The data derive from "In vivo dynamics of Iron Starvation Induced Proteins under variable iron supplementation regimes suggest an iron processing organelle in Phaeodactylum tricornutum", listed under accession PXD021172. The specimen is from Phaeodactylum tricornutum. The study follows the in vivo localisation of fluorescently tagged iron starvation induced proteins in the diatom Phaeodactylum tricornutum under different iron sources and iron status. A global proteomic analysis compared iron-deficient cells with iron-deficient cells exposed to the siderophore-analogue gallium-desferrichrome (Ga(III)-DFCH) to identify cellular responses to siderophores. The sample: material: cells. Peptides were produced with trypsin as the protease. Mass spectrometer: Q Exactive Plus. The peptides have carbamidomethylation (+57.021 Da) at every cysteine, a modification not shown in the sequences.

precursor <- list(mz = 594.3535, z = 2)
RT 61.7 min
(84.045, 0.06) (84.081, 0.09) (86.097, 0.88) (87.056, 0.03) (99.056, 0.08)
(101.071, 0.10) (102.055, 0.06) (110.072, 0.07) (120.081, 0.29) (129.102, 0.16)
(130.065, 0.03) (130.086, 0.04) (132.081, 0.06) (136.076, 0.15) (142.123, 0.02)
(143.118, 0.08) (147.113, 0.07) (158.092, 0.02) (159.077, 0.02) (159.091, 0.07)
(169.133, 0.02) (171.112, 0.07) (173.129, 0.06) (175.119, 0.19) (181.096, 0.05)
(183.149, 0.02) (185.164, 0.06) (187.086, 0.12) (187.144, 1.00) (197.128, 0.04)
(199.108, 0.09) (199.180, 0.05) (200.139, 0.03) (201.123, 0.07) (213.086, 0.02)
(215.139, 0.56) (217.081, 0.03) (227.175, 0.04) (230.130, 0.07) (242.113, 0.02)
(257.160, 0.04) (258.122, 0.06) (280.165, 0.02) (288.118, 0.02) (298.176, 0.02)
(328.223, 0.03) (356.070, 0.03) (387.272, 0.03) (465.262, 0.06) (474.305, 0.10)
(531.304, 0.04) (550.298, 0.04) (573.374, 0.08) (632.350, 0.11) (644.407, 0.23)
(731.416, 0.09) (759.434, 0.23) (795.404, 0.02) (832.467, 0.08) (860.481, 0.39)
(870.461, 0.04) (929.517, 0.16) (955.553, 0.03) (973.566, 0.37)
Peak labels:
175.119,y1
387.272,y3
474.305,y4
573.374,y5
644.407,y6
759.434,y7
860.481,y8
973.566,y9
215.139,b2
328.223,b3
158.092,y1-NH3
257.160,y2-NH3
955.553,y9-H2O
197.128,b2-H2O
187.144,a2
143.118,int(AV-CO)
171.112,int(AV)
173.129,int(SI-CO)
199.180,int(LL-CO)
201.123,int(SI)
217.081,int(TD)
227.175,int(LL)
288.118,int(TDA)
86.097,immonium L/I
ID: TLLTDAVSIVR
How sure: confident, 99%
Formula: C52H94N14O17
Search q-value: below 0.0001
Source protein: PDZ domain-containing protein (PHATRDRAFT_49932, B7GCC8)
Location: 679-689
Species: Phaeodactylum tricornutum
Neutral mass: 1186.692 Da